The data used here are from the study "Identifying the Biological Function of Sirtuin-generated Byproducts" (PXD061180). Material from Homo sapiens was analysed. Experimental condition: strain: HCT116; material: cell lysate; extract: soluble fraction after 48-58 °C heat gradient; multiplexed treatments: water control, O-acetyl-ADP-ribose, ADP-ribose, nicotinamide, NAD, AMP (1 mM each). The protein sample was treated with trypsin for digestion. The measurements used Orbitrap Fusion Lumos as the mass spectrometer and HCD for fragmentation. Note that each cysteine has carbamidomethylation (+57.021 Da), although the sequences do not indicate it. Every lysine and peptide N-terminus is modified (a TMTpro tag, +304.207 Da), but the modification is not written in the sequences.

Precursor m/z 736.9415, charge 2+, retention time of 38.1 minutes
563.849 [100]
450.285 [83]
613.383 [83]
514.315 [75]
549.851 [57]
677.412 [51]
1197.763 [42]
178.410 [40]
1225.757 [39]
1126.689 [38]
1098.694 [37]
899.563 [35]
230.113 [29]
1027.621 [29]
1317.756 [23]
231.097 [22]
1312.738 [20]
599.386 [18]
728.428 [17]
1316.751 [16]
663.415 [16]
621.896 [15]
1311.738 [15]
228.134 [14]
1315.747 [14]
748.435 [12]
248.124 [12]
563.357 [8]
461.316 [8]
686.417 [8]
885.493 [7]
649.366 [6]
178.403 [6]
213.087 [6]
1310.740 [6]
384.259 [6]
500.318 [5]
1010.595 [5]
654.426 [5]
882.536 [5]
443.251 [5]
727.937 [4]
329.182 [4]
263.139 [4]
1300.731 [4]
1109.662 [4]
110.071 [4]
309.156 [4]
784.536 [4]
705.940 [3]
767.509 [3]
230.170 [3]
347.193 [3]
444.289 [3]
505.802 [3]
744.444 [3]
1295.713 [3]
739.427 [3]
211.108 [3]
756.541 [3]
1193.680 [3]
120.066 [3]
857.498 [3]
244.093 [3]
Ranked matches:
1. RPLIDQVVQT, probability 99%
Modified residues: only the fixed ones; Molecular formula: C59[13C]7H114N16[15N]2O19; Calculated mass: 1471.8683 Da; Precursor error: +0.1 ppm; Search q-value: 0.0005; Species: Homo sapiens; Observed mass: 1471.868 Da
Annotation:
120.066 y1
248.124 y2
347.193 y3
461.316 b1
784.536 b4
899.563 b5
450.285 b5²⁺
1027.621 b6
514.315 b6²⁺
1126.689 b7
563.849 b7²⁺
1225.757 b8
613.383 b8²⁺
677.412 b9²⁺
230.113 y2-H2O
231.097 y2-NH3
329.182 y3-H2O
654.426 b3-NH3
767.509 b4-NH3
882.536 b5-NH3
1010.595 b6-NH3
505.802 b6-NH3²⁺
1109.662 b7-NH3
756.541 a4
1098.694 a7
1197.763 a8
727.937 parent-H2O²⁺
728.428 parent-NH3²⁺
228.134 int(QV)
244.093 int(DQ)